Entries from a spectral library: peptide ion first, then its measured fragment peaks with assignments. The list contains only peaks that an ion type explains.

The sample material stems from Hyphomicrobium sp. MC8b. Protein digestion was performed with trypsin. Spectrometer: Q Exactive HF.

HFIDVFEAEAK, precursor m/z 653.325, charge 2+
110.072/100 (H immonium)
285.135/43 (b2)
257.139/39 (a2)
129.102/36 (y1-H2O)
120.081/24 (F immonium)
147.112/21 (y1)
218.150/16 (y2)
380.209/15 (b3-H2O)
130.087/12 (y1-NH3)
277.119/12 (internal FE)
418.228/12 (y4)
201.087/12 (internal EA)
612.313/10 (b5)
102.055/6 (E immonium)
329.182/6 (y3-H2O)
694.342/6 (y6)
547.273/6 (y5)
513.244/5 (b4)
1168.584/5 (y10)
200.140/5 (y2-H2O)
348.155/5 (internal FEA)
347.191/3 (y3)
ID confidence: 0.99

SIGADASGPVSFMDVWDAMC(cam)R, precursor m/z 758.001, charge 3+
838.334/100 (y6)
537.227/97 (y4)
159.092/72 (W immonium)
652.255/71 (y5)
173.129/62 (a2)
175.119/40 (y1)
1052.425/34 (y8)
937.402/28 (y7)
318.123/23 (y2-NH3)
207.112/22 (internal SF-CO)
258.144/21 (b3)
201.123/20 (b2)
466.188/20 (y3)
169.133/17 (internal PV-CO)
1183.464/16 (y9)
335.146/14 (y2)
235.108/12 (internal SF)
247.073/12 (internal MD)
187.108/11 (internal VS)
1417.561/11 (y11)
449.163/10 (y3-NH3)
394.142/10 (internal FMD)
924.446/9 (b11-H2O)
302.112/9 (internal WD)
341.182/9 (internal SGPV)
659.292/8 (b8)
254.150/8 (internal GPV)
497.233/8 (b6-H2O)
158.092/8 (y1-NH3)
821.318/7 (y6-NH3)
426.197/7 (b5-H2O)
197.128/7 (internal PV)
171.113/7 (internal IG)
373.149/7 (internal WDA)
284.159/6 (internal PVS)
266.150/6 (internal PVS-H2O)
641.297/6 (b8-H2O)
635.229/4 (y5-NH3)
ID confidence: 0.99

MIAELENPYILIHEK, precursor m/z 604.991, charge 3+
217.137/100 (a2)
413.213/40 (y3)
201.087/27 (internal AE)
1012.584/25 (y8)
639.378/22 (y5)
267.109/21 (internal HE)
752.468/20 (y6)
243.133/18 (internal EL)
245.131/18 (b2)
136.076/15 (Y immonium)
233.128/15 (internal PY-CO)
526.296/14 (y4)
215.139/13 (internal EL-CO)
374.207/12 (internal PYI)
261.123/12 (internal PY)
314.171/11 (internal IAE)
364.235/11 (internal LIH)
487.292/10 (internal PYIL)
173.092/10 (internal AE-CO)
185.128/9 (internal IA)
915.529/9 (y7)
737.429/8 (internal PYILIH)
258.146/8 (y2-H2O)
251.150/5 (internal IH)
357.178/4 (internal LEN)
276.157/4 (y2)
1127.627/4 (y9 13C)
600.379/4 (internal PYILI)
244.092/4 (internal EN)
493.275/4 (internal LIHE)
477.320/4 (internal ILIH)
1126.631/3 (y9)
316.170/3 (b3)
147.113/3 (y1)
249.098/3 (internal HE-H2O)
380.192/3 (internal IHE)
129.102/3 (y1-H2O)
506.792/3 (y8^2)
395.205/3 (y3-H2O)
225.124/3 (internal EL-H2O)
445.207/3 (b4)
130.086/2 (y1-NH3)
ID confidence: 0.99